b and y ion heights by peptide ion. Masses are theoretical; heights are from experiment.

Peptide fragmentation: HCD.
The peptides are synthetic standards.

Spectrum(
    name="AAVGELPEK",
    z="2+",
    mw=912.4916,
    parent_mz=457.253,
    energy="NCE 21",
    msms={143.081: (37, "b2"), 147.113: (2, "y1"), 242.150: (17, "b3"), 299.171: (3, "b4"), 373.208: (13, "y3"), 386.216: (80, "y7^2+"), 421.735: (6, "y8^2+"), 428.214: (2, "b5"), 486.292: (9, "y4"), 541.298: (2, "b6"), 615.335: (9, "y5"), 672.356: (100, "y6"), 771.425: (63, "y7"), 842.462: (5, "y8")}
)

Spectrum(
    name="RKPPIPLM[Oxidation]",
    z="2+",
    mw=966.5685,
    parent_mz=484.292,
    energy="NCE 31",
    msms={166.053: (40, "y1"), 240.158: (4, "b4^2+"), 279.137: (19, "y2"), 285.203: (10, "b2"), 296.700: (14, "b5^2+"), 345.227: (26, "b6^2+"), 376.190: (71, "y3"), 382.256: (2, "b3"), 401.769: (14, "b7^2+"), 479.309: (3, "b4"), 592.393: (100, "b5"), 683.380: (5, "y6"), 689.446: (2, "b6"), 802.530: (14, "b7")}
)

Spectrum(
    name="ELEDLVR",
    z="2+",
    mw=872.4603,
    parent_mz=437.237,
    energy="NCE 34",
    msms={175.119: (65, "y1"), 243.134: (7, "b2"), 274.187: (46, "y2"), 387.271: (68, "y3"), 502.298: (84, "y4"), 631.341: (100, "y5"), 744.425: (8, "y6")}
)

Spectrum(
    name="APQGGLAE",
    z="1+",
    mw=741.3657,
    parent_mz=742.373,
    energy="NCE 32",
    msms={169.097: (25, "b2"), 219.098: (23, "y2"), 297.156: (36, "b3"), 354.177: (44, "b4"), 411.199: (55, "b5"), 446.225: (15, "y5"), 524.283: (100, "b6"), 595.320: (76, "b7"), 671.336: (89, "y7")}
)